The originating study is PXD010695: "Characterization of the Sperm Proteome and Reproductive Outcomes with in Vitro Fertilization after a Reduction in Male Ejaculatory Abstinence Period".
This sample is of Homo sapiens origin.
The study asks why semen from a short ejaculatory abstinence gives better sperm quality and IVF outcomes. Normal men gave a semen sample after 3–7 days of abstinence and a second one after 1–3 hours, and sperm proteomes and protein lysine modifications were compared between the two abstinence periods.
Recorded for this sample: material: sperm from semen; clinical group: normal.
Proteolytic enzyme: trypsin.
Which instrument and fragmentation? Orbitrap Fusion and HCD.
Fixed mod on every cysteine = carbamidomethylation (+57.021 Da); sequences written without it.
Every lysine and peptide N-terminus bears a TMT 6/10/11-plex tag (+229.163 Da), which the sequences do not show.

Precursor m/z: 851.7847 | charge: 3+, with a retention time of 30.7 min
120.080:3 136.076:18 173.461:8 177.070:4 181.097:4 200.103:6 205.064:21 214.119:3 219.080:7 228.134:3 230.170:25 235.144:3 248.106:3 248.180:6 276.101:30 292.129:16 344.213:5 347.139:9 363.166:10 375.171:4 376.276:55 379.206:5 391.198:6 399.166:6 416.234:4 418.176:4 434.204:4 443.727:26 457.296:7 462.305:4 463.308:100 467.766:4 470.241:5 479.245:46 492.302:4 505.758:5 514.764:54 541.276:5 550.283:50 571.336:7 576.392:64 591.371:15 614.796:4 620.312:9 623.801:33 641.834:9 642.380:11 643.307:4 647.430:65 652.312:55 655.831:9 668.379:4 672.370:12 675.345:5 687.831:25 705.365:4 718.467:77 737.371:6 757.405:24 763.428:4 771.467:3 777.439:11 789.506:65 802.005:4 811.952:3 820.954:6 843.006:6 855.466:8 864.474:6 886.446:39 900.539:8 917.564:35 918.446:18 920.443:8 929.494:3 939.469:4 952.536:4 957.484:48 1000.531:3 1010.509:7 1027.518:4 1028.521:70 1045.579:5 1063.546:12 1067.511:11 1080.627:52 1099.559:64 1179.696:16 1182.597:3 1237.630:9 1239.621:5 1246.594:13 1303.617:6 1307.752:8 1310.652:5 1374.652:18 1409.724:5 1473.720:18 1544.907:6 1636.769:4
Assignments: 463.308 is y(2) | 718.467 is y(5) | 1028.521 is b(8) | 647.430 is y(4) | 789.506 is y(6) | 1099.559 is b(9) | 576.392 is y(3) | 376.276 is y(1) | 1080.627 is y(8) | 957.484 is b(7) | 886.446 is b(6) | 917.564 is y(7) | 276.101 is int AM(ox)G | 230.170 is cleaved tag | 757.405 is b(5) | 205.064 is int M(ox)G | 1374.652 is b(12) | 1473.720 is b(13) | 136.076 is Imm-Y | 1179.696 is y(9) | 292.129 is int YQ | 1246.594 is b(10) | 642.380 is b(4) | 363.166 is int YQA | 347.139 is int AAM(ox)G | 900.539 is y(7)-NH3 | 1307.752 is y(11) | 1010.509 is b(8)-H2O | 219.080 is int AM(ox) | 457.296 is b(2) | 571.336 is b(3) | 200.103 is int QA | 1303.617 is b(11) | 391.198 is int VYQ | 344.213 is b(1) | 1409.724 is b(13)-CH4SO | 1239.621 is b(11)-CH4SO | 1310.652 is b(12)-CH4SO | 177.070 is int M(ox)G-CO | 434.204 is int YQAA | 375.171 is int M(ox)GAV | 939.469 is b(7)-H2O | 929.494 is a(7) | 1182.597 is b(10)-CH4SO | 228.134 is int IN | 214.119 is int AAA | 1000.531 is a(8)
Possible peptides:
  NINADEAAAM(ox)GAVYQAAALSK [99%]
Modified residues: oxidation on M10; Formula: C104[13C]8H183N27[15N]2O36S; Monoisotopic mass: 2552.3310 Da; Bonds covered: 20 of 20; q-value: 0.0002; Source protein: Hypoxia up-regulated protein 1 (HYOU1, Q9Y4L1); Organism: Homo sapiens; Precursor neutral mass: 2552.332 Da; Stretches of unproven order: none